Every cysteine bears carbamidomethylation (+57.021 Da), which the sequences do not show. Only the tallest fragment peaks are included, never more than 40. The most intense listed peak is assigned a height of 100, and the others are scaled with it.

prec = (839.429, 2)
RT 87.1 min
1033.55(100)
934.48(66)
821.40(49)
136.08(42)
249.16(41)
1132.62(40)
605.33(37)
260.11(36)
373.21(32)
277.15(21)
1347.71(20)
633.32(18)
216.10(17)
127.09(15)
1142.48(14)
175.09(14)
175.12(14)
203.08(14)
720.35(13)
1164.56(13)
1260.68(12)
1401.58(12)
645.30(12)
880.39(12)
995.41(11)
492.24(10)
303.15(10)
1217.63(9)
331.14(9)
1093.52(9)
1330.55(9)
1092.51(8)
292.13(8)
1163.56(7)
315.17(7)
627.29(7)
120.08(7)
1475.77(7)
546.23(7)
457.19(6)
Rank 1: AMGASQVVITDLSTER
Estimated confidence: 99%
PTMs: none; Elemental formula: C69H120N20O26S; Monoisotopic mass: 1676.8403 Da; Cleavages seen: 12 of 15; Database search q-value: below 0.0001; Organism: Dicentrarchus labrax; Stretches of unproven order: A1-M2, S13-E15
Peak annotations: 175.12 = y1; 492.24 = y4; 605.33 = y5; 720.35 = y6; 821.40 = y7; 934.48 = y8; 1033.55 = y9; 1132.62 = y10; 1260.68 = y11; 1347.71 = y12; 1475.77 = y14; 203.08 = b2; 260.11 = b3; 331.14 = b4; 546.23 = b6; 645.30 = b7; 627.29 = b7-H2O; 175.09 = a2; 303.15 = a4; 216.10 = internal SQ; 315.17 = internal SQV

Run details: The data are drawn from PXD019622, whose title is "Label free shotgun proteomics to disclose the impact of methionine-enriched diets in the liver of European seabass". The origin of the sample is Dicentrarchus labrax. Peptides were generated by digestion with trypsin. Instrument for these spectra: Q Exactive.